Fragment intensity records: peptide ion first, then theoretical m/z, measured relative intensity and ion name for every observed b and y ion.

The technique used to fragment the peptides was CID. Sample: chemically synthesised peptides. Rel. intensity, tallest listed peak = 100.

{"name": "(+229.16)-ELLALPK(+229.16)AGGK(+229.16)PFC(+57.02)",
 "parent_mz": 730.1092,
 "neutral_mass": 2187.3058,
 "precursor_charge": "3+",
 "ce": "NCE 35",
 "moz": [326.117, 359.213, 423.170, 472.297, 585.381, 612.410, 647.929, 656.418, 661.886, 676.439, 704.950, 710.413, 766.955, 769.502, 780.428, 802.473, 837.449, 859.015, 866.555, 883.579, 894.471, 915.557, 965.508, 1005.640, 1322.766, 1419.818, 1532.902],
 "int": [1, 21, 9, 27, 39, 56, 23, 71, 35, 55, 13, 100, 26, 66, 4, 25, 7, 18, 2, 13, 24, 46, 22, 3, 1, 11, 2],
 "annotation": ["y2", "b1", "y3", "b2", "b3", "b7²⁺", "b8²⁺", "b4", "y8²⁺", "b9²⁺", "b10²⁺", "y9²⁺", "y10²⁺", "b5", "y4", "y11²⁺", "y5", "y12²⁺", "b6", "b11²⁺", "y6", "y13²⁺", "y7", "b13²⁺", "y8", "y9", "y10"]}

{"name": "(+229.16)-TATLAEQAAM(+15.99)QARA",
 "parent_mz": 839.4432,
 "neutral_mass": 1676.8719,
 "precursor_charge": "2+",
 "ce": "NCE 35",
 "moz": [317.193, 331.218, 402.255, 445.252, 496.235, 503.303, 588.296, 592.287, 616.387, 638.819, 663.324, 674.338, 687.424, 734.361, 794.919, 816.466, 862.420, 944.525, 991.463, 1015.562, 1062.500, 1086.599, 1175.584, 1233.635, 1276.631, 1347.669, 1361.693, 1432.730],
 "int": [4, 25, 26, 11, 1, 47, 7, 15, 62, 4, 19, 4, 58, 26, 100, 85, 36, 46, 35, 47, 47, 51, 21, 11, 24, 18, 6, 7],
 "annotation": ["y3", "b1", "b2", "y4", "y9²⁺", "b3", "y11²⁺", "y5", "b4", "y12²⁺", "y6", "y13²⁺", "b5", "y7", "b13²⁺", "b6", "y8", "b7", "y9", "b8", "y10", "b9", "y11", "b10", "y12", "y13", "b11", "b12"]}

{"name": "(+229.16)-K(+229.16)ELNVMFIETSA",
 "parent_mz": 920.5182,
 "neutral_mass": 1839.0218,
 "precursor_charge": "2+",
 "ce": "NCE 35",
 "moz": [587.428, 660.891, 716.471, 717.433, 781.954, 829.555, 832.478, 875.994, 943.598, 1042.666, 1173.707, 1320.775, 1433.859, 1562.902],
 "int": [29, 84, 5, 56, 100, 2, 46, 15, 4, 9, 12, 9, 6, 3],
 "annotation": ["b1", "b7²⁺", "b2", "b8²⁺", "b9²⁺", "b3", "b10²⁺", "b11²⁺", "b4", "b5", "b6", "b7", "b8", "b9"]}

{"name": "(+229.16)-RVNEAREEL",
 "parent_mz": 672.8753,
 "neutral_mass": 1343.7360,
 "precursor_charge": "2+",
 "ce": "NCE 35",
 "moz": [261.145, 386.271, 430.709, 478.285, 480.243, 485.340, 542.807, 599.383, 607.328, 617.325, 728.425, 746.368, 799.462, 860.411, 959.479],
 "int": [2, 12, 1, 14, 2, 8, 33, 22, 100, 61, 48, 4, 1, 2, 8],
 "annotation": ["y2", "b1", "y7²⁺", "b6²⁺", "y8²⁺", "b2", "b7²⁺", "b3", "b8²⁺", "y5", "b4", "y6", "b5", "y7", "y8"]}

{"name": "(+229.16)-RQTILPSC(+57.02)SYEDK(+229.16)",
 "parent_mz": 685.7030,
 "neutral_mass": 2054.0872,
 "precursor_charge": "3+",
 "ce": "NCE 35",
 "moz": [257.669, 308.192, 364.734, 376.276, 386.271, 421.276, 469.803, 491.303, 513.319, 514.330, 515.739, 559.255, 593.334, 607.782, 615.378, 620.345, 636.850, 664.324, 718.382, 720.866, 728.462, 783.409, 835.419, 840.417, 841.546, 870.441, 938.598, 1025.630, 1030.471, 1117.503, 1185.661, 1214.556, 1272.693, 1327.640],
 "int": [1, 5, 18, 77, 4, 52, 13, 49, 16, 5, 4, 2, 38, 69, 5, 65, 48, 69, 31, 1, 17, 100, 1, 99, 86, 36, 1, 5, 8, 10, 2, 24, 3, 5],
 "annotation": ["b2²⁺", "b3²⁺", "b4²⁺", "y1", "b1", "b5²⁺", "b6²⁺", "y2", "b7²⁺", "b2", "y6²⁺", "y7²⁺", "b8²⁺", "y8²⁺", "b3", "y3", "b9²⁺", "y9²⁺", "b10²⁺", "y10²⁺", "b4", "y4", "y12²⁺", "b12²⁺", "b5", "y5", "b6", "b7", "y6", "y7", "b8", "y8", "b9", "y9"]}